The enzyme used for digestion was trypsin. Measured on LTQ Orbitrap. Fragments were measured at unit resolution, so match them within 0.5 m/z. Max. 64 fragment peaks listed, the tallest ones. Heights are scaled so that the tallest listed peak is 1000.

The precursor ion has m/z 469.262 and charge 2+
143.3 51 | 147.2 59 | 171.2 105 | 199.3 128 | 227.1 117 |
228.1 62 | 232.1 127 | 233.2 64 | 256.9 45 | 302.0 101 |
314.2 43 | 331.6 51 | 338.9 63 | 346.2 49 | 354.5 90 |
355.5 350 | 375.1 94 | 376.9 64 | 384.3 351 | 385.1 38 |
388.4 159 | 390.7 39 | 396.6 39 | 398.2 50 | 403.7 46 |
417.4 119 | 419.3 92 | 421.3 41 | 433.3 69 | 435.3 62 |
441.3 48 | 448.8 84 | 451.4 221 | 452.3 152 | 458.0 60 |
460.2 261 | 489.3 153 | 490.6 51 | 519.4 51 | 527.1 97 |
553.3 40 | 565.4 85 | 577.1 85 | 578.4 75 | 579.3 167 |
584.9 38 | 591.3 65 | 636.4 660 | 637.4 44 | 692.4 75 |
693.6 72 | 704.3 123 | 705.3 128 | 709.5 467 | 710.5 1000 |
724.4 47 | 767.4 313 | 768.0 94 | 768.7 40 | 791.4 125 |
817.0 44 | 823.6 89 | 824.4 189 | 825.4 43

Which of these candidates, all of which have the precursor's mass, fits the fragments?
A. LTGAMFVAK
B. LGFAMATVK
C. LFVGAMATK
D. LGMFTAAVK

Option D, LGMFTAAVK. Matched ions (b and y): 3 for A, 8 for B, 6 for C and 12 for D.

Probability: 99%
Labelled peaks: y1 147.2 | y5 489.3 | y6 636.4 | y7 767.4 | y7^2 384.3 | y8 824.4 | b2 171.2 | b7 692.4 | b8 791.4 | prec-H2O^2 460.2 | y6 13C 637.4 | y8 13C 825.4